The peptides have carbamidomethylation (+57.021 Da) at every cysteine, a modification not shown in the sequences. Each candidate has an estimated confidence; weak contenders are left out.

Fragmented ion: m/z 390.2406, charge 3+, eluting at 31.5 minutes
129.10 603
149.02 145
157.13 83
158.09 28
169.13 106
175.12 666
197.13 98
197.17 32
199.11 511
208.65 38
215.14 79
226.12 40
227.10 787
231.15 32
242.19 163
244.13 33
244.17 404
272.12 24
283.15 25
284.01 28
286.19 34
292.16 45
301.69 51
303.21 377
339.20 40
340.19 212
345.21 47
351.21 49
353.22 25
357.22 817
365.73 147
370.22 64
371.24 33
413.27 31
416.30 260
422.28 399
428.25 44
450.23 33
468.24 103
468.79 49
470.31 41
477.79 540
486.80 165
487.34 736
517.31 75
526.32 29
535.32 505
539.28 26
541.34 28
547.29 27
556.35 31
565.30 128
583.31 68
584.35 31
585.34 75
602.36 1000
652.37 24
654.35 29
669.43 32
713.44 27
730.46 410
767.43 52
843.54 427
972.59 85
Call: VPELKDALKR (confidence 99%)
Mods: none
Molecular formula: C52H93N15O15
Calculated monoisotopic mass: 1167.6976 Da
Error: +2.1 ppm
Share of listed intensity explained: 82%
Protein match: Ubiquitin carboxyl-terminal hydrolase 14 (USP14, P54578)
Residues: 126-135
Species: Homo sapiens
Assignments:
y_5: 602.36
y_6-NH3++: 357.22
internal-PE: 227.10
y_4: 487.34
y_1: 175.12
y_8-H2O++: 477.79
internal-PE-CO: 199.11
y_9++: 535.32
y_7: 843.54
y_6: 730.46
y_4++: 244.17
y_7++: 422.28
y_2: 303.21
y_3: 416.30
internal-PEL: 340.19
y_8++: 486.80
internal-LK: 242.19
y_6++: 365.73
a_2: 169.13
b_2: 197.13
y_8: 972.59
y_5-NH3: 585.34
internal-PELKD: 583.31
y_5++: 301.69
internal-LKDA: 428.25
y_4-NH3: 470.31
y_3++: 208.65
y_2-NH3: 286.19
internal-KD: 244.13
y_5-H2O: 584.35
y_7-H2O++: 413.27
internal-PELKDA: 654.35
y_9-H2O++: 526.32
y_1-NH3: 158.09
y_6-NH3: 713.44

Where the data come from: Sampled organism(s): Homo sapiens. Fragment ions were generated by HCD.